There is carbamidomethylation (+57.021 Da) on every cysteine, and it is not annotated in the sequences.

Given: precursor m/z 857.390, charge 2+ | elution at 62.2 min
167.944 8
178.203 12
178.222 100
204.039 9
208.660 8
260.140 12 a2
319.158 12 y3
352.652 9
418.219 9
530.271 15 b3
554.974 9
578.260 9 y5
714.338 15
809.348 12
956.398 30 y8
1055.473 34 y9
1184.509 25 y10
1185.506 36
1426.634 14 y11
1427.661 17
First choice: TWK[GG]EVCFACVDGK (99%)
Calculated monoisotopic mass: 1712.7651 Da; Share of listed intensity explained: 38%; Cleavages seen: 6 of 12; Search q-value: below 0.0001; From protein: Clathrin heavy chain 1 (CLTC, Q00610); Position in protein: 1252-1264; Species: Homo sapiens; Precursor neutral mass: 1712.765 Da

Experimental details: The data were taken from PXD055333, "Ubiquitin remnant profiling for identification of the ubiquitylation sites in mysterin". The biological source of the sample is Homo sapiens. Conditions of this sample: strain: HEK293T; material: cells; genotype: mysterin wild type overexpression; extract: K-ε-GG ubiquitin remnant peptide enrichment. Proteolysis: trypsin. Setup: Orbitrap Fusion Lumos, HCD.